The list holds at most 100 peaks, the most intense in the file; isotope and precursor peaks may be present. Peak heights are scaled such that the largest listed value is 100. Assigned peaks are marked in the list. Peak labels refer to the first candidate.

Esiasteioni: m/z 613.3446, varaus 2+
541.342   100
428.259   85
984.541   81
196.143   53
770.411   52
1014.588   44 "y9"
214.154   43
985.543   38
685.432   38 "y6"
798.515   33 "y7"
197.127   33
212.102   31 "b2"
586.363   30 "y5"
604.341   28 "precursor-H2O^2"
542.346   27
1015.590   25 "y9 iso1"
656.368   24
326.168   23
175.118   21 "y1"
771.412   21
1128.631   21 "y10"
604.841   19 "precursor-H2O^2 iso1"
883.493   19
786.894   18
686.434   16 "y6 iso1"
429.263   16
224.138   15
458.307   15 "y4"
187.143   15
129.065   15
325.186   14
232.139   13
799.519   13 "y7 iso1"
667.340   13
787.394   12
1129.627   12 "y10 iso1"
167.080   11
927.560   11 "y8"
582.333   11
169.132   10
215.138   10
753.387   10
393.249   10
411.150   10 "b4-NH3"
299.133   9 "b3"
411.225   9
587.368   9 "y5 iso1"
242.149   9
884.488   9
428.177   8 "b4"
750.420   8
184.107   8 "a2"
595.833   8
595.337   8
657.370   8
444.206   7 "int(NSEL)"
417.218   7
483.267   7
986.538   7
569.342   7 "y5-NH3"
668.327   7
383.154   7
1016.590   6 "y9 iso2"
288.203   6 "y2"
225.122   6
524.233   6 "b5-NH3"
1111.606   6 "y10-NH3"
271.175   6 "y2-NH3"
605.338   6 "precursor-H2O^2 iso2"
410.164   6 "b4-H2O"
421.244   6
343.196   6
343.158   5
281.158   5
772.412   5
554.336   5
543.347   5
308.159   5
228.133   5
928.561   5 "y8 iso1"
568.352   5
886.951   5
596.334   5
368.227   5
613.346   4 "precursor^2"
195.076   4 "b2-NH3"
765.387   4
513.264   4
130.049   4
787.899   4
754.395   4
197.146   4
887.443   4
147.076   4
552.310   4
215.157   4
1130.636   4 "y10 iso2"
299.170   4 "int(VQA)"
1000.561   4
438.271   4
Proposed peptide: PNSELVQAVLR
Probability: 99%
Runners-up: none
Chemical formula: C53H92N16O17
Monoisotopic mass: 1224.6826 Da
Precursor error: -6.5 ppm
Matched intensity: 32%
Bonds covered: 9 of 10
Precursor neutral mass: 1224.675 Da

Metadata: The material is from Homo sapiens. Fragmentation technique: HCD.